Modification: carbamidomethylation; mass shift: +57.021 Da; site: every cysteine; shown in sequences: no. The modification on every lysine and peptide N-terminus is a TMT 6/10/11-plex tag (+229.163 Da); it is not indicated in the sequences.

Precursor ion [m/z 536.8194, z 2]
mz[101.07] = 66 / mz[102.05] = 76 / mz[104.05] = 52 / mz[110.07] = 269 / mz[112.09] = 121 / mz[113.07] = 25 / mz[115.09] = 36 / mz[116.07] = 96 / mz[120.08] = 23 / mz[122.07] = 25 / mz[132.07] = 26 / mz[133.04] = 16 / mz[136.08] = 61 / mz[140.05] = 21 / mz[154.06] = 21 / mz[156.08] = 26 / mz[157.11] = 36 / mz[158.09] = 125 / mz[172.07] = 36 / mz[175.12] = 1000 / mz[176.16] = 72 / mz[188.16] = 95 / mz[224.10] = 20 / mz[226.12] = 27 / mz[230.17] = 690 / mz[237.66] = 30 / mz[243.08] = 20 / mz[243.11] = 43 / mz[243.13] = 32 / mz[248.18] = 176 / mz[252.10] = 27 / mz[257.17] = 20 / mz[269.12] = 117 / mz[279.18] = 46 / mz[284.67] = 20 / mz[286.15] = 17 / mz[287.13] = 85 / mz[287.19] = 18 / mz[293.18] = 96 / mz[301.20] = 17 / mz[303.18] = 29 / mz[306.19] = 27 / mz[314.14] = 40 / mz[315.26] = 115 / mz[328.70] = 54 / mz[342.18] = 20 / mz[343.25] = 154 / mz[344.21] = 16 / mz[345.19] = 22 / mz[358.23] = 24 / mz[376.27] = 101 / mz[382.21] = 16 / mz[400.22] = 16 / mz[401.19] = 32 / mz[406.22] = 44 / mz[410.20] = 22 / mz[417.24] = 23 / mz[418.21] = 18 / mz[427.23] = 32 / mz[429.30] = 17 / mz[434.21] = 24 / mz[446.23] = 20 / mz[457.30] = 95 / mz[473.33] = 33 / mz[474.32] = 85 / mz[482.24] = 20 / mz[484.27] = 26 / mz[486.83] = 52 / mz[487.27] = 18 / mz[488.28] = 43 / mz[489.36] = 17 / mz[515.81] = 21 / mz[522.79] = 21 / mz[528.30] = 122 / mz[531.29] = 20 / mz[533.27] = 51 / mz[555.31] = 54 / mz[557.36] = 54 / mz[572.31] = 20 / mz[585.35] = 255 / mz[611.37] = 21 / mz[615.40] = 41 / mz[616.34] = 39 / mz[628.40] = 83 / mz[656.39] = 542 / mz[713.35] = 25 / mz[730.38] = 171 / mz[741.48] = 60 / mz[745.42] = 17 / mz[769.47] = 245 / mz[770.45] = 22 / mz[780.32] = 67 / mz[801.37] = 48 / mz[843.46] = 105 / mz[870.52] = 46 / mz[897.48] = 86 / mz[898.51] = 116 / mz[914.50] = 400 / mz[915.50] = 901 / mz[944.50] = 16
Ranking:
1. LNQAIER	98%
Molecular formula: C43[13C]4H82N13[15N]O14
Theoretical neutral mass: 1071.6239 Da
Error: +0.3 ppm
Explained intensity: 52%
Backbone bonds with an ion: 6 of 6
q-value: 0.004
From protein: NUDE domain-containing protein (NEMVEDRAFT_v1g126362, A7SPT5)
Species: Nematostella vectensis
Observed mass: 1071.624 Da
Order not fixed by the main ion series: none
Peak labels:
y1: 175.12
y3: 417.24
y4: 488.28
y5: 616.34
y6: 730.38
b1: 343.25
b2: 457.30
b3: 585.35
b4: 656.39
b5: 769.47
b6: 898.51
y1-H2O: 157.11
y1-NH3: 158.09
y2-H2O: 286.15
y2-NH3: 287.13
y3-NH3: 400.22
y6-NH3: 713.35
a1: 315.26
a2: 429.30
a3: 557.36
a4: 628.40
a5: 741.48
a6: 870.52
p-NH3++: 528.30
int. NQA: 314.14
int. NQAI: 427.23
Q immonium: 101.07
E immonium: 102.05
R-NH3 immonium: 112.09
whole tag: 230.17

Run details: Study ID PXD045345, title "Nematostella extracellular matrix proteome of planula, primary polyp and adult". The specimen is from Nematostella vectensis. Sample details: material: decellularized mesoglea (extracellular matrix). Cleaved with trypsin. Instrument used: Q Exactive.